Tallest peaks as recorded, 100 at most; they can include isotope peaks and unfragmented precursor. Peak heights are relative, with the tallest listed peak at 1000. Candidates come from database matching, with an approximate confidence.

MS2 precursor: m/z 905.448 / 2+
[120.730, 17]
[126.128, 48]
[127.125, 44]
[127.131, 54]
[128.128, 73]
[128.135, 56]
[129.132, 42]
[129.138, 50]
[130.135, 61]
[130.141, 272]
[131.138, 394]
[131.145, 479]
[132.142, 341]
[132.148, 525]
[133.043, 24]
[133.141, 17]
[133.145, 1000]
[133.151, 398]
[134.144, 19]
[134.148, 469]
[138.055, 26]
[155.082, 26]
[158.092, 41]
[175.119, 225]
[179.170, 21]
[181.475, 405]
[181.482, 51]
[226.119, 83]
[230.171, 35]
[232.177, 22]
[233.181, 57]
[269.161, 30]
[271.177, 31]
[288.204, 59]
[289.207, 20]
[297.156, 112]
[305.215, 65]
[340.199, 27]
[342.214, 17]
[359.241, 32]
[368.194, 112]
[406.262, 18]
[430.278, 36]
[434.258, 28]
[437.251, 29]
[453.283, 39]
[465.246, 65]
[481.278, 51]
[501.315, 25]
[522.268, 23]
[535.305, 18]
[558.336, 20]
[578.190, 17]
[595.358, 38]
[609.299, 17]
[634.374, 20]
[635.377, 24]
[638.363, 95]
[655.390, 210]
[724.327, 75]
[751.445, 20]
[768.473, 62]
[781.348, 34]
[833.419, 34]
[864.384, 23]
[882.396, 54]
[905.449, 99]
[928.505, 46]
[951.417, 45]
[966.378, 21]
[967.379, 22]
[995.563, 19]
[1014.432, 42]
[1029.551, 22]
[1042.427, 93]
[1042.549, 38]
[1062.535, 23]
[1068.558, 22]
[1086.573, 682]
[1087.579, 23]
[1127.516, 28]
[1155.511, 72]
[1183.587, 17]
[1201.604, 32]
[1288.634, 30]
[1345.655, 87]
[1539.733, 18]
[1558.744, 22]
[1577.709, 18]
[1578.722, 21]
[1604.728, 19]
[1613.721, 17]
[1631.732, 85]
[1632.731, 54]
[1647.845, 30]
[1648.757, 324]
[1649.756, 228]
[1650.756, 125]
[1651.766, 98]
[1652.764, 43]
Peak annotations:
y1 175.12
y2 288.20
y3 359.24
y4 430.28
y5 501.32
y6 558.34
y7 655.39
y8 768.47
y9 928.51
y10 1029.55
y11 1086.57
y12 1201.60
y13 1288.63
y14 1345.66
b1 465.25
b2 522.27
b3 609.30
b4 724.33
b5 781.35
b6 882.40
b7 1042.43
b8 1155.51
y1-NH3 158.09
y2-NH3 271.18
y3-NH3 342.21
y7-NH3 638.36
y8-NH3 751.45
y11-H2O 1068.56
y12-H2O 1183.59
b6-H2O 864.38
a1 437.25
a7 1014.43
a8 1127.52
p 2+ 905.45
internal PG 155.08
internal PGA 226.12
internal PGAA 297.16
internal PGAAA 368.19
internal PGAAAL 481.28
Imm-C(cam) 133.04
intact tag 305.22
reporter 126.13
reporter 127.13
reporter 127.13
reporter 128.13
reporter 128.14
reporter 129.13
reporter 129.14
reporter 130.14
reporter 130.14
reporter 131.14
reporter 131.15
reporter 132.14
reporter 132.15
reporter 133.14
reporter 133.15
reporter 133.15
reporter 134.14
reporter 134.15
y2 13C 289.21
y11 13C 1087.58
Call: (+304.21)-C(+57.02)GSDGTC(+57.02)LPGAAALR
Confidence: very high
Also possible: none found
PTMs: a TMTpro tag on the N-terminus, carbamidomethylation on C1 and carbamidomethylation on C7 | Molecular formula: C67[13C]7H125N21[15N]2O25S2 | Matched intensity: 77% | Cleavages seen: 14 of 14 | From protein: Cadherin-15 (Cdh15, P33146) | Observed mass: 1808.881 Da | Order not fixed by the main ion series: none

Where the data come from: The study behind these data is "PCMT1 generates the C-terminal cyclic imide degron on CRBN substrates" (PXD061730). The study's record names Homo sapiens and Mus musculus. The proteins underwent trypsin digestion. Spectra were acquired by HCD fragmentation; the instrument was Orbitrap Eclipse.